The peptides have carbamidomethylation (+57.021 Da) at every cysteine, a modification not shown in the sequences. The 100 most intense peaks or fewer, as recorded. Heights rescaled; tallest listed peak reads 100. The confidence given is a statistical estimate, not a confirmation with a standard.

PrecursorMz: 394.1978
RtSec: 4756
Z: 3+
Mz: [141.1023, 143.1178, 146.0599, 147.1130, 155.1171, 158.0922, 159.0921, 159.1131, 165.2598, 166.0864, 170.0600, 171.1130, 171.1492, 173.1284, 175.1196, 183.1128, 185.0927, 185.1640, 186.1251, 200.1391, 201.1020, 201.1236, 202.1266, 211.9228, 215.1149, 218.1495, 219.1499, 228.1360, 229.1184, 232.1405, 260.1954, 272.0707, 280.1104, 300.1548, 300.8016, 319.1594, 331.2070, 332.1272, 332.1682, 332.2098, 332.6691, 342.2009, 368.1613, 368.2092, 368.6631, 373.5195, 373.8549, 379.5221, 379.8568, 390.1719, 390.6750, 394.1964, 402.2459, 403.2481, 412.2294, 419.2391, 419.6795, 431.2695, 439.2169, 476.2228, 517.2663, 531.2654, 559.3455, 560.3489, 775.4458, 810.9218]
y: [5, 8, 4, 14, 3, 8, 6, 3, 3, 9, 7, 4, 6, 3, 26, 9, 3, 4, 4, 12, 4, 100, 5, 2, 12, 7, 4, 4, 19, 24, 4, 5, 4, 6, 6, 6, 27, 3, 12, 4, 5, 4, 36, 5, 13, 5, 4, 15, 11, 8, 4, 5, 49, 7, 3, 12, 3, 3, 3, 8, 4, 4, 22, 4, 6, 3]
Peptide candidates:
#1 TKLPWDAVGR with a calcium ion in place of two protons (+37.947 Da); the site is not settled: 0.90
From protein: Hydroxymethylglutaryl-CoA synthase, mitochondrial (Hmgcs2, P22791)
Peaks accounted for:
mz,ion
158.09,y1-17
159.09,imm. W
175.12,y1
215.11,y2-17
228.14,internal-AVG
232.14,y2
331.21,y3
332.21,y3+i
390.17,b6^2
390.68,b6^2+i
394.20,prec^3
402.25,y4
403.25,y4+i
419.68,y7^2
476.22,y8^2
531.27,y9-18^2

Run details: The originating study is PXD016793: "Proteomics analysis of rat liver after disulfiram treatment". The analysed material came from Rattus norvegicus. Conditions of this sample: strain: Sprague-Dawley; material: liver; treatment: disulfiram; dose: 100 mg/kg body weight; medium: standard diet; time: 12 weeks. Proteins were subjected to digestion with trypsin. These are HCD spectra acquired on Q Exactive.